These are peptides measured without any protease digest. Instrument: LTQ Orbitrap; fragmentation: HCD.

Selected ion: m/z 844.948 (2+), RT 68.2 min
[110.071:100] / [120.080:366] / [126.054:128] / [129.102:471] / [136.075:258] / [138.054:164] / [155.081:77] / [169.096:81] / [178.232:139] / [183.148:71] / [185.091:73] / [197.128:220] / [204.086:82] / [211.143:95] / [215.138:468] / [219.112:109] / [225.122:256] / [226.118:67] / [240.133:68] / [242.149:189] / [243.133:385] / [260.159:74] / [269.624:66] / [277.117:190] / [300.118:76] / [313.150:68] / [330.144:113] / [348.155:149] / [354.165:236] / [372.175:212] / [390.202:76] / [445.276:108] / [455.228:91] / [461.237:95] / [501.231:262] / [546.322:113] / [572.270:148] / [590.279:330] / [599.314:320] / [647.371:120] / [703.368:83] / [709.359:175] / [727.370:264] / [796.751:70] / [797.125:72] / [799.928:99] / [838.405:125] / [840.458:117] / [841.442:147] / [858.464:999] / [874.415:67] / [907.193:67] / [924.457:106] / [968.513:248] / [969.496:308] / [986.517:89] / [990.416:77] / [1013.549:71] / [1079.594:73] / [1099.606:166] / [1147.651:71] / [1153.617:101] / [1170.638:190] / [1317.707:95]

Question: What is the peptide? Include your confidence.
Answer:
1. ELEFAIQPNTTGKQL | 99%

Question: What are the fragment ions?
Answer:
- 260.159: y2
- 445.276: y4
- 546.322: y5
- 647.371: y6
- 858.464: y8
- 986.517: y9
- 1099.606: y10
- 1170.638: y11
- 1317.707: y12
- 243.133: b2
- 372.175: b3
- 590.279: b5
- 703.368: b6
- 242.149: y2-H2O
- 840.458: y8-H2O
- 841.442: y8-NH3
- 968.513: y9-H2O
- 969.496: y9-NH3
- 1153.617: y11-NH3
- 225.122: b2-H2O
- 354.165: b3-H2O
- 501.231: b4-H2O
- 572.270: b5-H2O
- 215.138: a2
- 219.112: internal FA
- 226.118: internal QP
- 277.117: internal EF
- 313.150: internal PNT
- 330.144: internal EFA-H2O
- 348.155: internal EFA
- 390.202: internal LEF
- 461.237: internal LEFA
- 599.314: internal PNTTGK
- 120.080: immonium F